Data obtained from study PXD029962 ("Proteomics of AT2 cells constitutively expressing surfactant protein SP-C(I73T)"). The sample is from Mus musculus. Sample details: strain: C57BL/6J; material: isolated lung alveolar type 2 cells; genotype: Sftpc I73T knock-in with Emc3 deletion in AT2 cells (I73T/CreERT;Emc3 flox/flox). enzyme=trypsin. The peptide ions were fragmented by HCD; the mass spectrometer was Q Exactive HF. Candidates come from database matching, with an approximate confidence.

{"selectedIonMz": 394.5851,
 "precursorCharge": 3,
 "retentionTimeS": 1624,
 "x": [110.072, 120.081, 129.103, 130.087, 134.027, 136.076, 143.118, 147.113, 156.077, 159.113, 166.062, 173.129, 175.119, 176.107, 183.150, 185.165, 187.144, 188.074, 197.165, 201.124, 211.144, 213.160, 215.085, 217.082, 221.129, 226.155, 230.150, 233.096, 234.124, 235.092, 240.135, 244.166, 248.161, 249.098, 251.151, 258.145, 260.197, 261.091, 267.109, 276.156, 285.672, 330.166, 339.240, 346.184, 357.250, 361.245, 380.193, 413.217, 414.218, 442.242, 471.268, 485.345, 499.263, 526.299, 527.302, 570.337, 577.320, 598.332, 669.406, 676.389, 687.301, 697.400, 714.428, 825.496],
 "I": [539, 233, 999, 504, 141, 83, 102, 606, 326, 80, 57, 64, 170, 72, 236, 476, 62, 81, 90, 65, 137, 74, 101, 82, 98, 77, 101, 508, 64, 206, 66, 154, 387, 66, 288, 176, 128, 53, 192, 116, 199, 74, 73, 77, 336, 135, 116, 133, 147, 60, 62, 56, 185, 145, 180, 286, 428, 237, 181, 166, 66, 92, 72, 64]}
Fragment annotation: 129.103 [y1-H2O+]; 130.087 [y1-NH3+]; 143.118 [a2+]; 147.113 [y1+]; 260.197 [y2+]; 339.240 [y3-H2O+]; 357.250 [y3+]; 442.242 [b4+]; 471.268 [a5+]; 485.345 [y4+]; 499.263 [b5+]; 570.337 [a6+]; 598.332 [b6+]; 669.406 [a7+]; 697.400 [b7+]; 825.496 [b8+]
Potential peptides:
  GIRDGVVKPLK | 0.99
Modified residues: none | Molecular formula: C53H96N16O14 | Calculated mass: 1180.7292 Da | Organism: Mus musculus | Order not shown by the fragments: G1-D4